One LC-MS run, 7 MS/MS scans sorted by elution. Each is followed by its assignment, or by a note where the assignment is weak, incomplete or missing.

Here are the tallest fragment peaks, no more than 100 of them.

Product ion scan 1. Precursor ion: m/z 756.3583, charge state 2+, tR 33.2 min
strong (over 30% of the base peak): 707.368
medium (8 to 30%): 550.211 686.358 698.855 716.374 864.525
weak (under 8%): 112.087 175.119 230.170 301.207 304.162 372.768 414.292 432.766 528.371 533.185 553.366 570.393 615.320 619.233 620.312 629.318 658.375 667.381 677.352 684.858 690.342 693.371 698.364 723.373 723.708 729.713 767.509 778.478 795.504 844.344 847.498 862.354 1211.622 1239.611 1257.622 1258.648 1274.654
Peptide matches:
1. [TMT6plex]-ALRPQS[Phospho]PC[Methylthio]ER | almost certain
Precursor error: +2.1 ppm | Share of listed intensity explained: 56% | From protein: Ankyrin 3, epithelial (Ank3, S4R2S8) | Position in protein: 1416-1425
Ions assigned: 175.119 y1, 304.162 y2, 550.211 y4, 301.207 b1, 414.292 b2, 570.393 b3, 795.504 b5, 533.185 y4-17, 619.233 y5-98, 844.344 y7-98, 553.366 b3-17, 778.478 b5-17, 864.525 b6-98, 432.766 b6-98(2+), 1239.611 b9-98, 620.312 b9-98(2+), 767.509 a5, 707.368 parent-98(2+), 112.087 R-17 immonium, 230.170 intact tag

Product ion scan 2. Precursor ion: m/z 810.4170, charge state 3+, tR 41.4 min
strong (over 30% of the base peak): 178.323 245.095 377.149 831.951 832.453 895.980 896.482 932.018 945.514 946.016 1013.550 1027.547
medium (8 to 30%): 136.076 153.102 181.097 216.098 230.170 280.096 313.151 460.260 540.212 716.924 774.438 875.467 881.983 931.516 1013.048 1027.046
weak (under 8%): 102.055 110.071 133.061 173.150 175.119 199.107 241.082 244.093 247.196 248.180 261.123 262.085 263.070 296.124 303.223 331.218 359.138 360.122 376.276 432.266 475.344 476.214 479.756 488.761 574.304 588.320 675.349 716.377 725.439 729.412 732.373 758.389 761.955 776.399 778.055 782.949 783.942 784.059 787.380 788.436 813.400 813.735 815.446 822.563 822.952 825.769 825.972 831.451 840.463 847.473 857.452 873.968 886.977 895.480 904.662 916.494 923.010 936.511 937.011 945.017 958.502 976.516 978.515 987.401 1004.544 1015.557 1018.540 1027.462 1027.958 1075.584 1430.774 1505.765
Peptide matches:
1. [TMT6plex]-TEGGTTVTVK[TMT6plex]DDQVYPM[Oxidation]N | almost certain
Precursor error: +3.9 ppm | Share of listed intensity explained: 70% | From protein: Myosin-1 (Myh1, Q5SX40) | Position in protein: 64-81
Ions assigned: 133.061 y1, 280.096 y2, 377.149 y3, 540.212 y4, 331.218 b1, 460.260 b2, 574.304 b4, 675.349 b5, 776.399 b6, 875.467 b7, 976.516 b8, 1075.584 b9, 716.924 b10(2+), 774.438 b11(2+), 831.951 b12(2+), 895.980 b13(2+), 945.514 b14(2+), 1027.046 b15(2+), 216.098 y2-64, 262.085 y2-18, 263.070 y2-17, 313.151 y3-64, 359.138 y3-18, 360.122 y3-17, 476.214 y4-64, 758.389 b6-18, 857.452 b7-18, 958.502 b8-18, 822.952 b12-18(2+), 886.977 b13-18(2+), 936.511 b14-18(2+), 1018.540 b15-17(2+), 303.223 a1, 432.266 a2, 847.473 a7, 244.093 internal EGG, 588.320 internal K[TMT6plex]DD, 716.377 internal K[TMT6plex]DDQ, 102.055 E immonium, 136.076 Y immonium, 230.170 intact tag, 832.453 b12(2+) iso1, 896.482 b13(2+) iso1, 946.016 b14(2+) iso1, 1027.547 b15(2+) iso1

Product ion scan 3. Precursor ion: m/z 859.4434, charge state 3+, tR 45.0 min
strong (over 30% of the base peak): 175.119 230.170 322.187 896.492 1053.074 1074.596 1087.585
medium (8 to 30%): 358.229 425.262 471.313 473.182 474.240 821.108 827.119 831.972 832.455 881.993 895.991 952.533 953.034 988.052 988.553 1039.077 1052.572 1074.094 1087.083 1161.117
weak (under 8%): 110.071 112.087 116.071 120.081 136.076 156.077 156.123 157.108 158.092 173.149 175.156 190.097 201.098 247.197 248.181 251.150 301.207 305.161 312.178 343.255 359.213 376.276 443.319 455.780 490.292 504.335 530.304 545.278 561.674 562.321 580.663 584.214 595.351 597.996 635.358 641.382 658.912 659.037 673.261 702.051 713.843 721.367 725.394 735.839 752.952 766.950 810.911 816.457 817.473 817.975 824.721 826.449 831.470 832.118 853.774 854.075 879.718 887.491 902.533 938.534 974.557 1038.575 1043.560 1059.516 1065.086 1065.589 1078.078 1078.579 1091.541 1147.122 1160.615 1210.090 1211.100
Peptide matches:
1. [TMT6plex]-EDAK[TMT6plex]GK[TMT6plex]SEEELAEC[Methylthio]FR at M+2 | almost certain
Share of listed intensity explained: 54% | From protein: Troponin C, skeletal muscle (Tnnc2, P20801) | Position in protein: 86-101
Ions assigned: 175.119 y1, 322.187 y2, 359.213 b1, 474.240 b2, 545.278 b3, 902.533 b4, 658.912 b6(2+), 766.950 b8(2+), 831.470 b9(2+), 895.991 b10(2+), 952.533 b11(2+), 988.052 b12(2+), 1052.572 b13(2+), 157.108 y1-18, 158.092 y1-17, 305.161 y2-17, 1043.560 b13-18(2+), 112.087 R-17 immonium, 120.081 F immonium, 230.170 intact tag, 831.972 b9(2+) iso1, 896.492 b10(2+) iso1, 953.034 b11(2+) iso1, 988.553 b12(2+) iso1, 1053.074 b13(2+) iso1

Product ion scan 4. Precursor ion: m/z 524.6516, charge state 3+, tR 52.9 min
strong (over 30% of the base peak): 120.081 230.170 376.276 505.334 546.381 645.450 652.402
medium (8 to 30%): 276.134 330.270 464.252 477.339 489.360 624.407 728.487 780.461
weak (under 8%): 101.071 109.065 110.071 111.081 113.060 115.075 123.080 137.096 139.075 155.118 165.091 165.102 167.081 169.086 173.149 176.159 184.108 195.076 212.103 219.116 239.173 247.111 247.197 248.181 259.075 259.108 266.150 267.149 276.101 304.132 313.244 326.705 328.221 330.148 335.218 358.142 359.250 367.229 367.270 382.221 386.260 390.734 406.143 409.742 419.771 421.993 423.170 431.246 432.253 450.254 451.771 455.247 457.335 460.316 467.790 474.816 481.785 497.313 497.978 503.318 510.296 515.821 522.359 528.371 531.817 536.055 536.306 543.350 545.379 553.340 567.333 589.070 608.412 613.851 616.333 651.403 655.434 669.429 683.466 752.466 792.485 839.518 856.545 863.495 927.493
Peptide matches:
1. K[TMT6plex]FFQM[Oxidation]VGLK[TMT6plex] | highly likely
Precursor error: +1.2 ppm | Share of listed intensity explained: 78% | From protein: Parvalbumin alpha (Pvalb, P32848) | Position in protein: 29-37
Ions assigned: 376.276 y1, 489.360 y2, 546.381 y3, 645.450 y4, 792.485 y5, 505.334 b2, 652.402 b3, 326.705 b3(2+), 780.461 b4, 390.734 b4(2+), 927.493 b5, 464.252 b5(2+), 359.250 y1-17, 528.371 y3-18, 728.487 y5-64, 856.545 y6-64, 382.221 b4-17(2+), 863.495 b5-64, 455.247 b5-18(2+), 330.270 a1, 477.339 a2, 624.407 a3, 752.466 a4, 503.318 parent-64(3+), 219.116 internal M[Oxidation]V-28, 247.111 internal M[Oxidation]V, 276.101 internal QM[Oxidation], 276.134 internal FQ, 304.132 internal M[Oxidation]VG, 423.170 internal FQM[Oxidation], 101.071 Q immonium, 120.081 F immonium, 230.170 intact tag

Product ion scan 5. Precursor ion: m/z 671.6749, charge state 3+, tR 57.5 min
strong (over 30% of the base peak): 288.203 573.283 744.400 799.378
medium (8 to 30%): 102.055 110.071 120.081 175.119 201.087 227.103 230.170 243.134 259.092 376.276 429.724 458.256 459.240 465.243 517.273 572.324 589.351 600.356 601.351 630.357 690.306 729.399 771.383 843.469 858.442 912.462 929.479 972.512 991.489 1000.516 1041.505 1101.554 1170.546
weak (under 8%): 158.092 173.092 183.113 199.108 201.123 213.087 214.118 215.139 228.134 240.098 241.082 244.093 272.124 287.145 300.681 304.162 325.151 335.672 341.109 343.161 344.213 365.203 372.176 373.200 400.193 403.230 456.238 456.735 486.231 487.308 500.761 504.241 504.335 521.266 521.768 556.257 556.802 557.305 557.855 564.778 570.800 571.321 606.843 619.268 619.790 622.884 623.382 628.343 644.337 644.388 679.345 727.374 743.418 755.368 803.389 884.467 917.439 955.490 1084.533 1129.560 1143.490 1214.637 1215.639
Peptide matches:
1. [TMT6plex]-NNDPELEEVNLNN[Deamidated]IR | almost certain
Precursor error: +0.8 ppm | Share of listed intensity explained: 60% | From protein: Tropomodulin-1 (Tmod1, P49813) | Position in protein: 192-206
Ions assigned: 175.119 y1, 288.203 y2, 403.230 y3, 517.273 y4, 630.357 y5, 744.400 y6, 843.469 y7, 972.512 y8, 1101.554 y9, 1214.637 y10, 344.213 b1, 458.256 b2, 573.283 b3, 799.378 b5, 912.462 b6, 1041.505 b7, 1170.546 b8, 158.092 y1-17, 727.374 y6-17, 955.490 y8-17, 1084.533 y9-17, 556.257 b3-17, 771.383 a5, 884.467 a6, 199.108 internal PE-28, 213.087 internal DP, 214.118 internal VN, 215.139 internal EL-28, 227.103 internal PE, 228.134 internal NL, 241.082 internal EE-18, 243.134 internal EL, 259.092 internal EE, 325.151 internal EVN-18, 343.161 internal EVN, 372.176 internal ELE, 102.055 E immonium, 230.170 intact tag, 1215.639 y10 iso1

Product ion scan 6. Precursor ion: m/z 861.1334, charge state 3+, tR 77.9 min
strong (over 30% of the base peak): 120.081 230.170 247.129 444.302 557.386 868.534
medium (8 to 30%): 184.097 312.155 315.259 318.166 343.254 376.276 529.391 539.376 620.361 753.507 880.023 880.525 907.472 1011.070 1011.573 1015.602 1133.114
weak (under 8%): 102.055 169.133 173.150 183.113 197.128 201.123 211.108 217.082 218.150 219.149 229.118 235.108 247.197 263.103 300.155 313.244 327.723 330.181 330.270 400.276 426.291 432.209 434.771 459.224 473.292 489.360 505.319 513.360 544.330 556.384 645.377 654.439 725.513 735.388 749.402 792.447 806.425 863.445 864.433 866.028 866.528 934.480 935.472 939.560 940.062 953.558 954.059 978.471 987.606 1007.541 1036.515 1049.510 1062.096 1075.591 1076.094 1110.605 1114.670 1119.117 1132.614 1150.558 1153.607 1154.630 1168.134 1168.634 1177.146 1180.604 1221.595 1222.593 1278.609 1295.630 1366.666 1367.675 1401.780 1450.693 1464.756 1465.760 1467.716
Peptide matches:
1. [TMT6plex]-ITLPVDFVTADK[Succinyl]FDENAK[TMT6plex] | highly likely
Precursor error: +2.1 ppm | Share of listed intensity explained: 60% | From protein: Phosphoglycerate kinase 1 (Pgk1, P09411) | Position in protein: 280-297
Ions assigned: 376.276 y1, 1180.604 y7, 1295.630 y8, 1366.666 y9, 1467.716 y10, 343.254 b1, 444.302 b2, 557.386 b3, 654.439 b4, 753.507 b5, 868.534 b6, 1015.602 b7, 1114.670 b8, 1401.780 b11, 544.330 y3-17, 934.480 y6-18, 935.472 y6-17, 1278.609 y8-17, 1450.693 y10-17, 426.291 b2-18, 539.376 b3-18, 315.259 a1, 529.391 a3, 725.513 a5, 987.606 a7, 169.133 internal PV-28, 183.113 internal VT-18, 197.128 internal PV, 201.123 internal VT, 235.108 internal DF-28, 263.103 internal DF, 312.155 internal PVD, 459.224 internal PVDF, 102.055 E immonium, 120.081 F immonium, 230.170 intact tag, 1367.675 y9 iso1

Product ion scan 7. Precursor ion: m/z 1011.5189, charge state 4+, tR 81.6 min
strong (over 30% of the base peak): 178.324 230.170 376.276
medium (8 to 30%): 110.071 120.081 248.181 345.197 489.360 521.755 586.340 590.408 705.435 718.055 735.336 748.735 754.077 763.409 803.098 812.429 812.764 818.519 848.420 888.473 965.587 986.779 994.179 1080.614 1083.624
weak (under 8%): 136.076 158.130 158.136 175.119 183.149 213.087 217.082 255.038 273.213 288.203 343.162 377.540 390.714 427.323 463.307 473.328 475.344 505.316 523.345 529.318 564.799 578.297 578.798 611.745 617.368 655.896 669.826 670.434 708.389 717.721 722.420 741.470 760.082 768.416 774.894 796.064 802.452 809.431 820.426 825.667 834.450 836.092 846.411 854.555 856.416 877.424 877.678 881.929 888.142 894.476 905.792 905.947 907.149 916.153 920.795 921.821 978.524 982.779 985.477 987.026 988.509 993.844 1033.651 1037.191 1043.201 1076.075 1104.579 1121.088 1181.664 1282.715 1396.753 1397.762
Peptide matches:
1. [TMT6plex]-DLAGC[Methylthio]IHGLS[Phospho]NVK[TMT6plex]LNEHFLNTTDFLDTIK[TMT6plex] at M+1 | more likely than not
2. [TMT6plex]-DLAGC[Methylthio]IHGLS[Phospho]NVK[TMT6plex]LN[Deamidated]EHFLNTTDFLDTIK[TMT6plex] | less likely
The extra dalton could be deamidation or an isotope peak.
From protein: Isocitrate dehydrogenase [NADP], mitochondrial (Idh2, P54071) | Position in protein: 414-442
Ions assigned for the first candidate: 376.276 y1, 489.360 y2, 590.408 y3, 705.435 y4, 818.519 y5, 965.587 y6, 1080.614 y7, 1181.664 y8, 1282.715 y9, 1396.753 y10, 345.197 b1, 529.318 b3, 586.340 b4, 735.336 b5, 848.420 b6, 985.477 b7, 521.755 b8(2+), 578.297 b9(2+), 796.064 b17(3+), 920.795 b20(3+), 888.473 y13-18(2+), 669.826 b11-98(2+), 1076.075 b16-98(2+), 820.426 a6, 986.779 parent-98(4+), 110.071 H immonium, 120.081 F immonium, 230.170 intact tag, 578.798 b9(2+) iso1, 987.026 parent-98(4+) iso1, 1397.762 y10 iso1

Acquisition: Sample species: Mus musculus. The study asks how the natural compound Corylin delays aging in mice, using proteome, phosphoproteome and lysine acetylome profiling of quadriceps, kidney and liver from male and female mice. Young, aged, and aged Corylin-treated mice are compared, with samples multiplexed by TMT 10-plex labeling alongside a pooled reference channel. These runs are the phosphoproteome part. Tissue proteins extracted, trypsin digested, TMT 10-plex labeled and pooled; acetyl-lysine immunoaffinity enrichment, then TiO2 phosphopeptide enrichment of flow-through; 2D nanoLC-MS/MS on Dionex UltiMate 3000 with Orbitrap Fusion Lumos, MS2 quantification. Peptides were generated by digestion with trypsin. The spectra were recorded on Orbitrap Fusion Lumos.